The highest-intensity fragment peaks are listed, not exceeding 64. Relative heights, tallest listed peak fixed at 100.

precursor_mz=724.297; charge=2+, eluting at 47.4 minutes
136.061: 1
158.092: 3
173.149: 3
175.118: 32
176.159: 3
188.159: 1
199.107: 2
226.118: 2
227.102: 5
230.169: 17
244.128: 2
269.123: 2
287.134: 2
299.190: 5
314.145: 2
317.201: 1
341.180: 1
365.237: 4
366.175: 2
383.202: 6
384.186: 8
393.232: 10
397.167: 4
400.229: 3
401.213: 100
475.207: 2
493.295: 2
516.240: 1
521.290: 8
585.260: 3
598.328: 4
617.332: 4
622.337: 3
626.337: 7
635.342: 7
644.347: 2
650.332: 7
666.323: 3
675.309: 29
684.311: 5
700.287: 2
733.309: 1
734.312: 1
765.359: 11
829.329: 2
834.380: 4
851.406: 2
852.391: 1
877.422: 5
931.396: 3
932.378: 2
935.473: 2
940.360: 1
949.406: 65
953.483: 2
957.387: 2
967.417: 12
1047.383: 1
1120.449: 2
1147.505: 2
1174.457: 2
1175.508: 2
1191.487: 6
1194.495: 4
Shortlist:
#1 [TMT6plex]-YQEDS[Phospho]DPER, probability 90%
PTMs: a TMT 6/10/11-plex tag on the N-terminus and phosphorylation on S5 | Calculated mass: 1446.5867 Da | Bond coverage: 7 of 8 | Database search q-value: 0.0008 | Protein match: RNA demethylase ALKBH5 (ALKBH5, Q6P6C2) | Protein's organism: Homo sapiens | Observed mass: 1446.579 Da
Interpreted peaks: y1-17 (158.092) | y1 (175.118) | internal PE-28 (199.107) | internal PE (227.102) | intact tag (230.169) | y2-17 (287.134) | a1 (365.237) | y3-18 (383.202) | y3-17 (384.186) | b1 (393.232) | y3 (401.213) | a2 (493.295) | y4 (516.240) | b2 (521.290) | y5-98 (585.260) | a3 (622.337) | b3 (650.332) | parent-98^2+ (675.309) | y6-98 (700.287) | b4 (765.359) | y7-98 (829.329) | b5-98 (834.380) | b6-98 (949.406) | y8-98 (957.387) | b6 (1047.383) | b8-98 (1175.508)

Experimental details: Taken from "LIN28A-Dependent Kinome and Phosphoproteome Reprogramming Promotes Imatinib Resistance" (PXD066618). The origin of the sample is Homo sapiens. SP3 cleanup, LysC/trypsin digestion, TMT-11plex labelling with pervanadate-treated pTyr booster channel; SH2-superbinder pTyr enrichment then Ti4+-IMAC pSer/pThr enrichment; high-pH reversed-phase fractionation; nanoLC C18 on a Q Exactive Plus in DDA mode. The protease used was trypsin. The peptide ions were fragmented by HCD; the mass spectrometer was Q Exactive Plus.